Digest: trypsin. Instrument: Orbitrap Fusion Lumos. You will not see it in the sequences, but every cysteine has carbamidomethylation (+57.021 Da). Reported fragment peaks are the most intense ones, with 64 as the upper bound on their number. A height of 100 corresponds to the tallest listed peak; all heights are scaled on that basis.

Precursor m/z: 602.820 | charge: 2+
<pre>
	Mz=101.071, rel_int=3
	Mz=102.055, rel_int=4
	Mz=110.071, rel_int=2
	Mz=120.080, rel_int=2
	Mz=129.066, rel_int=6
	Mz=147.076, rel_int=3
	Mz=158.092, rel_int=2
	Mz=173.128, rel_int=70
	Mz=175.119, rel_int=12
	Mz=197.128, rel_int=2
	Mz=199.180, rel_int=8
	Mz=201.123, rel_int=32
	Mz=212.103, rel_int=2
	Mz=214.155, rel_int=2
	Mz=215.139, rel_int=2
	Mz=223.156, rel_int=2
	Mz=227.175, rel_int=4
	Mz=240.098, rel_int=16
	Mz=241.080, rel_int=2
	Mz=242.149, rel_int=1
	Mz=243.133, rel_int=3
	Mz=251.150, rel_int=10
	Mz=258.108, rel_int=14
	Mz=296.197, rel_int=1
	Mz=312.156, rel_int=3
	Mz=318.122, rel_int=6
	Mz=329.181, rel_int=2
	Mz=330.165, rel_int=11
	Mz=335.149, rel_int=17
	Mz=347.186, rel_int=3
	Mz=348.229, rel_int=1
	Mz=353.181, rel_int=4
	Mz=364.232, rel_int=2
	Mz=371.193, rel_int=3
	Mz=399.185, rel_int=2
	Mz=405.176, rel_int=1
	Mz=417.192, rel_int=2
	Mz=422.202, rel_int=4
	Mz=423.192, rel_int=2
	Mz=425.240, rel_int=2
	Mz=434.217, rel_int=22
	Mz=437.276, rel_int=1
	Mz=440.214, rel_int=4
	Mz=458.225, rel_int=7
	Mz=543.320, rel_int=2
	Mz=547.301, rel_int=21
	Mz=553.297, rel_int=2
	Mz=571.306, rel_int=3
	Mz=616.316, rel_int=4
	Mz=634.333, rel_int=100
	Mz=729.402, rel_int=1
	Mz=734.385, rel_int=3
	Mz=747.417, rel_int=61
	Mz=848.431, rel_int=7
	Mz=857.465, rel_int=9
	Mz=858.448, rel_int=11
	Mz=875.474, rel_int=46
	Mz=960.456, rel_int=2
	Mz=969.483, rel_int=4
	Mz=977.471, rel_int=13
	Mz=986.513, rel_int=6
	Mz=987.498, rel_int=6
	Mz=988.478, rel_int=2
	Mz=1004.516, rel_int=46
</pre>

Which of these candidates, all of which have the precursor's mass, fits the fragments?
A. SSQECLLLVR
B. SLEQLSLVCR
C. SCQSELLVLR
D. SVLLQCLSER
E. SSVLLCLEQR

B, SLEQLSLVCR. Matches among the b and y ions: 1 for A, 12 for B, 1 for C, 1 for D and 1 for E.

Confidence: 0.99
Ions assigned: 101.071 = Q immonium, 102.055 = E immonium, 158.092 = y1-NH3, 173.128 = a2, 175.119 = y1, 201.123 = b2, 214.155 = int QL-CO, 215.139 = int LE-CO, 240.098 = int EQ-H2O, 242.149 = int QL, 243.133 = int LE, 258.108 = int EQ, 312.156 = b3-H2O, 318.122 = y2-NH3, 329.181 = int QLS, 330.165 = b3, 335.149 = y2, 353.181 = int LEQ-H2O, 371.193 = int LEQ, 417.192 = y3-NH3, 434.217 = y3, 440.214 = b4-H2O, 458.225 = b4, 547.301 = y4, 553.297 = b5-H2O, 571.306 = b5, 616.316 = y5-H2O, 634.333 = y5, 729.402 = y6-H2O, 747.417 = y6, 857.465 = y7-H2O, 858.448 = y7-NH3, 875.474 = y7, 986.513 = y8-H2O, 987.498 = y8-NH3, 1004.516 = y8